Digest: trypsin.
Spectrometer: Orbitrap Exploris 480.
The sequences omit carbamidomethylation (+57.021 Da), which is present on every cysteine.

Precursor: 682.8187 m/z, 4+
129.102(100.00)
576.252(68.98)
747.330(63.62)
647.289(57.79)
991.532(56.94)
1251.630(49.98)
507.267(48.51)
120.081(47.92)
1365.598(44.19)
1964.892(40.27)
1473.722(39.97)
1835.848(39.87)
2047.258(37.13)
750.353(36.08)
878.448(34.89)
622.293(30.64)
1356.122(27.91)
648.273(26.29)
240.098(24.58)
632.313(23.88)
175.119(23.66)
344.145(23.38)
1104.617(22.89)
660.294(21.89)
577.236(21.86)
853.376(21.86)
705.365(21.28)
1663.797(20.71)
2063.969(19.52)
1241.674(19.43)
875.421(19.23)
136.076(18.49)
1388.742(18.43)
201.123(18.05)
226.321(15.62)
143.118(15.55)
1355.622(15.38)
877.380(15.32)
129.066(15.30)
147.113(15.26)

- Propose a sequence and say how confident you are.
  QQAEHAVEGDCDFHILKQDGQFR
Reliability: firm, 99%

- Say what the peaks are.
  175.12 y1 | 507.27 y4 | 622.29 y5 | 750.35 y6 | 878.45 y7 | 991.53 y8 | 1104.62 y9 | 1241.67 y10 | 1388.74 y11 | 1663.80 y13 | 1835.85 y15 | 1964.89 y16 | 2063.97 y17 | 240.10 b2-NH3 | 576.25 b5-H2O | 577.24 b5-NH3 | 647.29 b6-H2O | 648.27 b6-NH3 | 120.08 imm F